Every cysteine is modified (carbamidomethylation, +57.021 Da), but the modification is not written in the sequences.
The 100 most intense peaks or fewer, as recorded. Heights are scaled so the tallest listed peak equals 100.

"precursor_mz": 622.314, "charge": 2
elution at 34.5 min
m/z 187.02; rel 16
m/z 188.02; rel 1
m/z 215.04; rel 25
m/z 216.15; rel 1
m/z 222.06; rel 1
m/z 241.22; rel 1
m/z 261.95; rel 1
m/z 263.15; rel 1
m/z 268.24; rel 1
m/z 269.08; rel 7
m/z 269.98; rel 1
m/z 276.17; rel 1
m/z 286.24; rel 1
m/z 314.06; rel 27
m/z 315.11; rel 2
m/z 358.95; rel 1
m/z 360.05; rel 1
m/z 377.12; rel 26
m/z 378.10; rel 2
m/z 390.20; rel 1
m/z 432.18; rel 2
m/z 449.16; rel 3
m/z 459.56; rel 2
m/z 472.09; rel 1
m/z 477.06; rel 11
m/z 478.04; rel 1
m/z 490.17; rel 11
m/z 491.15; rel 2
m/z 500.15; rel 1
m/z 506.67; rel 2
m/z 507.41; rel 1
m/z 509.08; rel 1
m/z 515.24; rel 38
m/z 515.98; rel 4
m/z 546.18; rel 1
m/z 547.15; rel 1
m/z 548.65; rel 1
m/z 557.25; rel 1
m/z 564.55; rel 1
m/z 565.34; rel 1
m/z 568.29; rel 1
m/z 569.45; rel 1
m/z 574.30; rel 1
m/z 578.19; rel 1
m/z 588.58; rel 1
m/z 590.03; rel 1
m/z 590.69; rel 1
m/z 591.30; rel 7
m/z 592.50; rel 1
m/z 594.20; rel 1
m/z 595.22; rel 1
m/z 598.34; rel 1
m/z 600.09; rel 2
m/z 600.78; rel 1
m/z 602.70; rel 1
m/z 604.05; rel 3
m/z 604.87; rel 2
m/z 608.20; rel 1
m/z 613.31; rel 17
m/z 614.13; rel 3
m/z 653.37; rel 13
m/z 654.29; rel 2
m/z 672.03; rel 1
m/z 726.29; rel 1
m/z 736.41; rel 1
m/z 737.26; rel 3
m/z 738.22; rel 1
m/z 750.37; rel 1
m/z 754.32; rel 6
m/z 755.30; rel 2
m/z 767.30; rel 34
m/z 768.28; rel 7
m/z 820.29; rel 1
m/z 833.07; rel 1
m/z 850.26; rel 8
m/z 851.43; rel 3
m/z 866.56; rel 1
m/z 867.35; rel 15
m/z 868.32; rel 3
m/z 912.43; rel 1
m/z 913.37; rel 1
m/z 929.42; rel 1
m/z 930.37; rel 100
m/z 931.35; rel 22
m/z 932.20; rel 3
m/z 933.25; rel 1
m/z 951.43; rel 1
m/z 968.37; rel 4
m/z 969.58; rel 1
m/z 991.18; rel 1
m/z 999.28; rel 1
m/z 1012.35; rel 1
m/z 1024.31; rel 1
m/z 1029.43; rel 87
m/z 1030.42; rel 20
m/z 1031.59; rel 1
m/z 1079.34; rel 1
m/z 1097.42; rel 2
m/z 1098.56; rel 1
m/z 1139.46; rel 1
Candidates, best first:
- DVVYNYITEK, probability 99%
Modifications: none
Bonds covered: 7 of 9
Neutral mass: 1242.613 Da
Annotation: a(2) (187.02), b(2) (215.04), b(3) (314.06), y(3) (377.12), y(3)+i (378.10), a(4) (449.16), b(4) (477.06), b(4)+i (478.04), y(4) (490.17), y(4)+i (491.15), y(8)^2 (515.24), b(5) (591.30), b(5)+i (592.50), p-H2O^2 (613.31), y(5) (653.37), y(5)+i (654.29), b(6)-NH3 (737.26), b(6)-NH3+i (738.22), b(6) (754.32), b(6)+i (755.30), y(6) (767.30), y(6)+i (768.28), b(7)-NH3 (850.26), b(7)-NH3+i (851.43), b(7) (867.35), b(7)+i (868.32), y(7) (930.37), y(7)+i (931.35), b(8) (968.37), y(8) (1029.43), y(8)+i (1030.42)

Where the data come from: The sample: run type: standard; material: synthetic tryptic peptide pool. Fragmentation: CID; instrument: Orbitrap Fusion ETD. Fragment tolerance: 0.5 m/z. The peptides are synthetic standards.